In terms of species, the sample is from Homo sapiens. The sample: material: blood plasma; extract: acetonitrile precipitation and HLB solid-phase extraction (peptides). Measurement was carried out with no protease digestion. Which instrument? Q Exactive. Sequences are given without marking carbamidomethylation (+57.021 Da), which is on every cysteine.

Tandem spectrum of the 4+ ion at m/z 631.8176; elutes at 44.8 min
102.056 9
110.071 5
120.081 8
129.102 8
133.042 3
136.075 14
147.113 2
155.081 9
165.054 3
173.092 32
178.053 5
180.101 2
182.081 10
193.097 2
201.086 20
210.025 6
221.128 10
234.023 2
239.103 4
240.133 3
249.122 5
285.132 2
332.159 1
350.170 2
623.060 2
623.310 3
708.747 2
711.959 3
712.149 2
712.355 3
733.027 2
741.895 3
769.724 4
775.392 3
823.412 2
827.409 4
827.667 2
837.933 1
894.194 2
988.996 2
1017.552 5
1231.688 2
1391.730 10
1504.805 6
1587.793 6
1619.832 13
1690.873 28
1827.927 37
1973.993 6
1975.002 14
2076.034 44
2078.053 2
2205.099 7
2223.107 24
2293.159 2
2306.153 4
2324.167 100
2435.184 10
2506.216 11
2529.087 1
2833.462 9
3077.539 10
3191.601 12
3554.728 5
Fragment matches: y1 +K 147.113, y8 1017.552, y10 +TL 1231.688, y11 +C 1391.730, y12 +I 1504.805, y13 +D 1619.832, y14 +A 1690.873, y15 +H 1827.927, y16 +F 1975.002, y17 +T 2076.034, y18 +F 2223.107, y19 +T 2324.167, y19^3+ 775.392, b2 +AE 201.086, y1-H2O 129.102, y18-H2O 2205.099, y19-H2O 2306.153, y20-H2O 2435.184, a2 173.092, TF-CO internal 221.128, TF internal 249.122, FH internal 285.132, TFT-H2O internal 332.159, TFT internal 350.170, imm(E) 102.056, imm(H) 110.071, imm(F) 120.081, imm(C(cam)) 133.042
Hits: {"AETFTFHADICTLSEKERQIK": "confident, 99%"}
Elemental formula: C110H174N30O36S; Calculated monoisotopic mass: 2523.2428 Da; Error: -0.6 ppm; Matched intensity: 72%; Backbone bonds with an ion: 12 of 20; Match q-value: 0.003; Measured neutral mass: 2523.241 Da